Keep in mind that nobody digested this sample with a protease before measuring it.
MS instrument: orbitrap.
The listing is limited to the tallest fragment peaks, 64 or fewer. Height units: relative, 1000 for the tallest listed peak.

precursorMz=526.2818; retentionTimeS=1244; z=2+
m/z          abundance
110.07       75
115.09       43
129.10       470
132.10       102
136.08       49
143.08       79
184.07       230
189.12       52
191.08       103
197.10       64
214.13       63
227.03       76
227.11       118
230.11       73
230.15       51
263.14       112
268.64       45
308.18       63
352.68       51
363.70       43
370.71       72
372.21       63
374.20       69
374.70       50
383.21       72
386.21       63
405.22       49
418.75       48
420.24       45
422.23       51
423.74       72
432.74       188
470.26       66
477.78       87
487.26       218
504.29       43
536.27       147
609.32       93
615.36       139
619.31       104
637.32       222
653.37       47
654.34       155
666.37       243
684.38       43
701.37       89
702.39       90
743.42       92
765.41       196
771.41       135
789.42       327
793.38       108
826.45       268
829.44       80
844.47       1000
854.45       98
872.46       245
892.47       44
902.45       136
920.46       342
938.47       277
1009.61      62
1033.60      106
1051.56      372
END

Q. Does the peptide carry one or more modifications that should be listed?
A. The answer is no.

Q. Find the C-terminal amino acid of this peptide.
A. Leucine or isoleucine (L/I).

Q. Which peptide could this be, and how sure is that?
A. SRKDKSSML
ID confidence: near certain

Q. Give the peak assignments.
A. 132.10 y1+, 227.11 b2-NH3+, 263.14 y2+, 308.18 b5++, 386.21 b7-H2O++, 487.26 b4+, 615.36 b5+, 684.38 b6-H2O+, 702.39 b6+, 771.41 b7-H2O+, 789.42 b7+, 892.47 a8+, 902.45 b8-H2O+, 920.46 b8+, 1051.56 precursor+
Likely interfering peptide: GRHANTKVGL, 2+, precursor 526.80. Ions: 189.12 y2+, 214.13 b2+, 422.23 b4+, 536.27 b5+, 637.32 b6+, 765.41 b7+